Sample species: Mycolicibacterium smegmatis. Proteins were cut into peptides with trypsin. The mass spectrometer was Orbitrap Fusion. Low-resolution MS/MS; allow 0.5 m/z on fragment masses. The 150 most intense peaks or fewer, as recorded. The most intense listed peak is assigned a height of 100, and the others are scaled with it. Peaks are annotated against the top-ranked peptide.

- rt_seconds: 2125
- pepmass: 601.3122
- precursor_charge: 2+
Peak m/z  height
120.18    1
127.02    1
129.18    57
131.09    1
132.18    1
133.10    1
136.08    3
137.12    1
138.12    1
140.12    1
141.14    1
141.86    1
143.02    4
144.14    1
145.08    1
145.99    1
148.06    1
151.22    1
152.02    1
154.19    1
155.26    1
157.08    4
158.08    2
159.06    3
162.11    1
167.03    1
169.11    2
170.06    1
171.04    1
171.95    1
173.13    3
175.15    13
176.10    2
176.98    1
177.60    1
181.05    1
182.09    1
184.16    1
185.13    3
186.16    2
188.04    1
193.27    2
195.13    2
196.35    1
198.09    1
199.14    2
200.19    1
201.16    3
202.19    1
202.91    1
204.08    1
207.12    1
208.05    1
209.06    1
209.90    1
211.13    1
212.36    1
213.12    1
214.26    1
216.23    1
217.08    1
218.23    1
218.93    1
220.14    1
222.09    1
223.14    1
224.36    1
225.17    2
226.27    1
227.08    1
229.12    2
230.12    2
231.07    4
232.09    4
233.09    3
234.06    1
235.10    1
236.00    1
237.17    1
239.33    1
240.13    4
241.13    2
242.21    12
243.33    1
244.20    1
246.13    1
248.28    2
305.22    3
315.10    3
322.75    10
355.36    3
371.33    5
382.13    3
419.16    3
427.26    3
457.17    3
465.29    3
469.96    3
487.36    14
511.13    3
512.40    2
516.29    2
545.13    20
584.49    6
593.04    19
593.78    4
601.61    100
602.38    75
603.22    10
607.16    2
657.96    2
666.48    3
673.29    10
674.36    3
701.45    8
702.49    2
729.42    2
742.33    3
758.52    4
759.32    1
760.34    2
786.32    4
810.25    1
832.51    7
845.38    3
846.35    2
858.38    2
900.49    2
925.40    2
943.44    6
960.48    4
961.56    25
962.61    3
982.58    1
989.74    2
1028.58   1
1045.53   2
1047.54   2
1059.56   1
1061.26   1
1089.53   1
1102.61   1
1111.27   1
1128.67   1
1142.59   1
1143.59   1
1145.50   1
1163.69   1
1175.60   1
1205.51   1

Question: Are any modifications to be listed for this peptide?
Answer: None.

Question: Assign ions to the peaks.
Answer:
m/z 175.15: y1
m/z 701.45: y6
m/z 758.52: y7
m/z 960.48: y9
m/z 1059.56: y10
m/z 242.21: b3
m/z 729.42: b8
m/z 584.49: y5-H2O
m/z 943.44: y9-NH3
m/z 702.49: y6 13C
m/z 759.32: y7 13C

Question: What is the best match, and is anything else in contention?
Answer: {"AAVDSGVEQLGR": 0.99}

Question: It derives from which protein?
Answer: Short-chain dehydrogenase/reductase SDR (MSMEI_4724, I7FQY0), residues 88 to 99.

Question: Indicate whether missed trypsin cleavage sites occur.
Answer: Zero.

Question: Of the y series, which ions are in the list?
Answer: y1, y6, y7, y9 and y10.